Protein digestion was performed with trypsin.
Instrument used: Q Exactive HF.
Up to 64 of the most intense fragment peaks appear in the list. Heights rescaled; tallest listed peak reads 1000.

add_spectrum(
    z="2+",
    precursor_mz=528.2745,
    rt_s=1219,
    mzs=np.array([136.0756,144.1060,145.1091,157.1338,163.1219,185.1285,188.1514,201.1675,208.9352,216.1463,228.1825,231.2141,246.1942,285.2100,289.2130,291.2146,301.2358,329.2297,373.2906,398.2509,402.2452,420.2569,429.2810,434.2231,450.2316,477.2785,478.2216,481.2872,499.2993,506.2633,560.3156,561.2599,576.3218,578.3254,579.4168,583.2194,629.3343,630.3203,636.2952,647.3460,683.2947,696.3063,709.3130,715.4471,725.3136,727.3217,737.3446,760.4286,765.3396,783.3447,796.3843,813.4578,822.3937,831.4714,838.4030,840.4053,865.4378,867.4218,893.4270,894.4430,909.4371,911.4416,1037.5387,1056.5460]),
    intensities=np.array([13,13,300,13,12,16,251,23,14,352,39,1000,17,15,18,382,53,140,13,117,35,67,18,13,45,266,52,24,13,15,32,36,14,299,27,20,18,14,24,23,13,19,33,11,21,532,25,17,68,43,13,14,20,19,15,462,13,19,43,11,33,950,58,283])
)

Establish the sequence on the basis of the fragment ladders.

The precursor appears at m/z 528.2745 with charge 2+; its neutral mass is 1054.534 Da.

y series from the C-terminal end, starting value H2O + H+ (19.018):
y1 291.2146: +272.1968 = K(+144.10)
y2 420.2569: +129.0423 = E
y3 477.2785: +57.0216 = G
y4 578.3254: +101.0469 = T
y5 727.3217: +148.9963 = C(+45.99)
y6 840.4053: +113.0836 = L/I
MH+ minus the last y ion: 215.14 = A with the terminal +144.10

b ladder from the N-terminus, baseline proton = 1.007:
b1 216.1463: +215.1390 = A with the terminal +144.10
b2 329.2297: +113.0834 = L/I
b3 478.2216: +148.9919 = C(+45.99)
b5 636.2952: +158.0736 = a gap that could be A + S, or G + T
b6 765.3396: +129.0444 = E
Last b ion to whole peptide (MH+, less water): 272.19 = K(+144.10)

(itraq4)-ALC(mmts)TGEK(itraq4) matches; calculated mass 1054.539 Da. Telling L from I takes more than these masses.

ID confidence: 90%
Assignments: 145.11 = cleaved tag, 188.15 = a1, 216.15 = b1, 291.21 = y1, 301.24 = a2, 329.23 = b2, 402.25 = y2-H2O, 420.26 = y2, 450.23 = a3, 477.28 = y3, 478.22 = b3, 560.32 = y4-H2O, 561.26 = b4-H2O, 578.33 = y4, 636.30 = b5, 709.31 = y5-H2O, 727.32 = y5, 737.34 = a6, 765.34 = b6, 822.39 = y6-H2O, 840.41 = y6